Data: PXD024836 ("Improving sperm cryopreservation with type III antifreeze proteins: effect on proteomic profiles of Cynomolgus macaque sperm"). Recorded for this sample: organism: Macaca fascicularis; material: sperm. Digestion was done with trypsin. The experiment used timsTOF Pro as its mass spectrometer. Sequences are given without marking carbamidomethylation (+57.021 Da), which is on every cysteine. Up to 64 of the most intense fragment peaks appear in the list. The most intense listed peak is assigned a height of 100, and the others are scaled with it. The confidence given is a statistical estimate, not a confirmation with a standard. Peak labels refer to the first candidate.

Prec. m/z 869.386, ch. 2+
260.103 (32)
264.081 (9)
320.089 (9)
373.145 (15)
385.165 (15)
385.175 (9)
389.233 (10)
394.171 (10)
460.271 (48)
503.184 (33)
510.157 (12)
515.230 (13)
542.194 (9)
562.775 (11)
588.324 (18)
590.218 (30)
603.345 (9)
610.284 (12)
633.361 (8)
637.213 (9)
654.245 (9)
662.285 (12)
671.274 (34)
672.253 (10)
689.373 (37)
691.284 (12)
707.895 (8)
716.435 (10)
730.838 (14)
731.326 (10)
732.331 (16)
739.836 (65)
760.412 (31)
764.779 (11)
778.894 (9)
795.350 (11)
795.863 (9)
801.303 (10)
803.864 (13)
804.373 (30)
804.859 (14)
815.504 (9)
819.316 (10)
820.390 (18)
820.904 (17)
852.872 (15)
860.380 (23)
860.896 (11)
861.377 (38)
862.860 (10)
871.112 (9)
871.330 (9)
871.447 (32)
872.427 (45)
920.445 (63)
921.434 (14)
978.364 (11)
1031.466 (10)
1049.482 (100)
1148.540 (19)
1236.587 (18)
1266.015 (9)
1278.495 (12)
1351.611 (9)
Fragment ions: 389.23 y3, 460.27 y4, 588.32 y5, 689.37 y6, 760.41 y7, 920.45 y8, 1049.48 y9, 1148.54 y10, 739.84 y13^2, 803.86 y14^2, 260.10 b2, 503.18 b4, 590.22 b5, 1278.50 b11, 1031.47 y9-H2O, 731.33 y13-NH3^2, 795.35 y14-NH3^2, 671.27 b6-H2O, 672.25 b6-NH3, 801.30 b7-NH3, 860.38 prec-H2O^2
Shortlist:
1) MQQDSVECATQALEK	firm
Calculated mass: 1736.7709 Da
Cleavage: one end was not made by the enzyme
Order not fixed by the main ion series: Q3-D4, L13-K15